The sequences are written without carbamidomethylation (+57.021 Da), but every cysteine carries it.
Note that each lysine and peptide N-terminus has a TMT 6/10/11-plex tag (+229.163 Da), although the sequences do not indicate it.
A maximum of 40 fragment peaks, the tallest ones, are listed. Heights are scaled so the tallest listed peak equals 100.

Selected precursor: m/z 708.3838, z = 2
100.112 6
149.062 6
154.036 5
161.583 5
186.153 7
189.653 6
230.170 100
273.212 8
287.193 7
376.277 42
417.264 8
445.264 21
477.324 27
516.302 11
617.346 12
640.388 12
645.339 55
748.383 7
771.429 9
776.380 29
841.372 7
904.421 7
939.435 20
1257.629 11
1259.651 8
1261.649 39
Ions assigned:
230.170	whole tag
645.339	b5
376.277	y1
776.380	b6
477.324	y2
445.264	b3
939.435	b7
640.388	y3
617.346	a5
516.302	b4
771.429	y4
417.264	a3
287.193	b1
748.383	a6
Candidate sequences:
- GGTAEMYTK [99%]
PTMs: only the fixed ones; Precursor mass error: -0.1 ppm; Bond coverage: 7 of 8; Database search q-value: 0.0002; From protein: Ribosyldihydronicotinamide dehydrogenase [quinone] (NQO2, P16083); Protein positions: 150-158; Taxon: Homo sapiens; Specificity: one end was not made by the enzyme; Stretches of unproven order: G2-T3

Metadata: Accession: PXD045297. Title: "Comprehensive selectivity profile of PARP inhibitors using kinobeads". Taxon: Homo sapiens. Recorded for this sample: material: lysate mix of HEK293, K-562, HepG2 cells and placenta; method: kinobeads pull-down, TMT labelled. Digestion enzyme: trypsin.